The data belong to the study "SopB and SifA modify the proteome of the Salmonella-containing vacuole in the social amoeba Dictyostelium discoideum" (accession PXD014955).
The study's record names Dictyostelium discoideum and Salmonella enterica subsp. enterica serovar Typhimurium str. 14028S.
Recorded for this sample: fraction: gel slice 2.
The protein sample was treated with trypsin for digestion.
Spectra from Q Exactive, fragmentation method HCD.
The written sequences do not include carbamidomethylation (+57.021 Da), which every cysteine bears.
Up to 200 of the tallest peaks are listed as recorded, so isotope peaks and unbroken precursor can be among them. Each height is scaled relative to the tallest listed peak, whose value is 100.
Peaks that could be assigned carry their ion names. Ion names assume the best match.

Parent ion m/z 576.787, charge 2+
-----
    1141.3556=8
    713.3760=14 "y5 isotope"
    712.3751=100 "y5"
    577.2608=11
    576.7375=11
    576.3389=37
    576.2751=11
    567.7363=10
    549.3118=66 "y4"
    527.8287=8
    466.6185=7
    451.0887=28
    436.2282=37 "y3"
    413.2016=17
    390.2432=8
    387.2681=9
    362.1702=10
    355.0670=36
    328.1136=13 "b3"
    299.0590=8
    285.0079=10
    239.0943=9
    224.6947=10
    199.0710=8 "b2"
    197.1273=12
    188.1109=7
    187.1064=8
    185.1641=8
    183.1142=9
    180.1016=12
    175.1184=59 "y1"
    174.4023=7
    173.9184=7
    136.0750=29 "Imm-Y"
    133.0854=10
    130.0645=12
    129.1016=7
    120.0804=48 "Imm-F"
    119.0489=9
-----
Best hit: [Gln->pyro-Glu]-QSEIYLFNR
Confidence in the match: confident
Calculated monoisotopic mass: 1151.5611 Da
Explained intensity: 51%
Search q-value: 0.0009
Source protein: Enhancer of mRNA-decapping protein 4 C-terminal domain-containing protein (DDB_G0288241, Q54J96)
Organism: Dictyostelium discoideum
Observed mass: 1151.559 Da